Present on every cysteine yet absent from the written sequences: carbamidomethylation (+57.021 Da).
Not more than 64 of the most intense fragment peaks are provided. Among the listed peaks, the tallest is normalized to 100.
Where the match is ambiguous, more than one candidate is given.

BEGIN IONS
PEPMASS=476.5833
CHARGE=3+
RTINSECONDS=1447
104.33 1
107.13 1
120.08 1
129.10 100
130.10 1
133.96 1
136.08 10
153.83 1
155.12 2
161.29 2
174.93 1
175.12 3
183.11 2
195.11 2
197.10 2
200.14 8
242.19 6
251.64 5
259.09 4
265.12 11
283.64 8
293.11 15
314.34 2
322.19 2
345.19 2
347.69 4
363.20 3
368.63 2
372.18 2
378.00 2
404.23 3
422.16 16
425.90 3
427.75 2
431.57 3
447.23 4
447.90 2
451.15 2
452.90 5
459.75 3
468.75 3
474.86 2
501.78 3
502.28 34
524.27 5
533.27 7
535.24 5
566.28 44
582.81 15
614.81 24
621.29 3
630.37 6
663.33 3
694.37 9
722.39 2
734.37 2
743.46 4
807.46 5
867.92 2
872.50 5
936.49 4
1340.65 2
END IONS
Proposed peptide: AKYEELKPM[Oxidation]FR
ID confidence: secure, 99%
Modified residues: oxidation on M9
Calculated monoisotopic mass: 1426.7279 Da
Backbone bonds with an ion: 9 of 10
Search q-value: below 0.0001
Observed mass: 1426.728 Da
Order not fixed by the main ion series: P8-M9
Identified fragments:
- F immonium, 120.08
- Y immonium, 136.08
- y1, 175.12
- b2-NH3, 183.11
- b2, 200.14
- y4-CH4SO++, 251.64
- y4++, 283.64
- y2, 322.19
- b3-H2O, 345.19
- y5++, 347.69
- b3, 363.20
- internal EEL, 372.18
- y6++, 404.23
- internal YEE, 422.16
- y10+++, 452.90
- y7-H2O++, 459.75
- y7++, 468.75
- y4-CH4SO, 502.28
- y8-H2O++, 524.27
- y8++, 533.27
- internal YEEL, 535.24
- y4, 566.28
- y9-CH4SO++, 582.81
- y9++, 614.81
- b5, 621.29
- y5-CH4SO, 630.37
- y5, 694.37
- b6, 734.37
- y6-CH4SO, 743.46
- y6, 807.46
- y7-CH4SO, 872.50
- y7, 936.49

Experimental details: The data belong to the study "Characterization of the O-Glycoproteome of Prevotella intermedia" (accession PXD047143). The sample derives from Prevotella intermedia ATCC 25611 = DSM 20706. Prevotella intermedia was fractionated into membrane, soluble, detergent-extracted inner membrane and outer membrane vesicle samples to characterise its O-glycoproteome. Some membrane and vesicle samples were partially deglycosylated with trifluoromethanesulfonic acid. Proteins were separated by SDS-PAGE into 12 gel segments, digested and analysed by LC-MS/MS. Recorded for this sample: strain: ATCC 25611. Peptides were produced with trypsin as the protease. Source instrument: Orbitrap Fusion Lumos.